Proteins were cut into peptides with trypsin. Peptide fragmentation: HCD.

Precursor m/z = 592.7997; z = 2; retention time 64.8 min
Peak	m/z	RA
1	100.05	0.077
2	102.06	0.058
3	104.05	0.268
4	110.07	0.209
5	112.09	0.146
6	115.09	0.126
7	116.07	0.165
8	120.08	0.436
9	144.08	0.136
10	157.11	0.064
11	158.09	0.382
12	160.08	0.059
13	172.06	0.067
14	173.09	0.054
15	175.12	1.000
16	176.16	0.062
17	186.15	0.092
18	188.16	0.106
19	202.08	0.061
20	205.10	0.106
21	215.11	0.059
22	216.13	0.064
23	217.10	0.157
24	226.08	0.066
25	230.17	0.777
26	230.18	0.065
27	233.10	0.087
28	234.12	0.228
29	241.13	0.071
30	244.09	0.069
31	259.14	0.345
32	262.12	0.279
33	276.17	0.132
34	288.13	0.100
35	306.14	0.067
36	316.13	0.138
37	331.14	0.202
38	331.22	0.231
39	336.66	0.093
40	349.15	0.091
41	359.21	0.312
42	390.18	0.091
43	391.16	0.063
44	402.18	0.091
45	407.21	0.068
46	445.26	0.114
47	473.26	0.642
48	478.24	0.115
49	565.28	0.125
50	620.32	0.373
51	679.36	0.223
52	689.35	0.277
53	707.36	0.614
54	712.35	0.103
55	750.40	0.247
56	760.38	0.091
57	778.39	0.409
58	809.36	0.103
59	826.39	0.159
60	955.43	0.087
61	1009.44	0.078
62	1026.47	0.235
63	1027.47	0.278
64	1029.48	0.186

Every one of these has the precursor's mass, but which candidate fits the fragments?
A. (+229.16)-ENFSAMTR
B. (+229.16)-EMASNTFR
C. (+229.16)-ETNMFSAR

Option A. Ion matches (b and y): 12 for A, 3 for B and 3 for C.

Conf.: very strong
Peaks accounted for: 175.12 is y1+ | 276.17 is y2+ | 407.21 is y3+ | 478.24 is y4+ | 565.28 is y5+ | 712.35 is y6+ | 826.39 is y7+ | 359.21 is b1+ | 473.26 is b2+ | 620.32 is b3+ | 707.36 is b4+ | 778.39 is b5+ | 157.11 is y1-H2O+ | 158.09 is y1-NH3+ | 259.14 is y2-NH3+ | 390.18 is y3-NH3+ | 809.36 is y7-NH3+ | 689.35 is b4-H2O+ | 760.38 is b5-H2O+ | 331.22 is a1+ | 445.26 is a2+ | 679.36 is a4+ | 750.40 is a5+ | 205.10 is int MT-CO | 233.10 is int MT | 234.12 is int NF-CO | 262.12 is int NF | 288.13 is int FSA-H2O | 306.14 is int FSA | 331.14 is int NFS-H2O | 349.15 is int NFS | 391.16 is int SAMT | 102.06 is immonium E | 104.05 is immonium M | 112.09 is immonium R-NH3 | 120.08 is immonium F | 230.17 is whole tag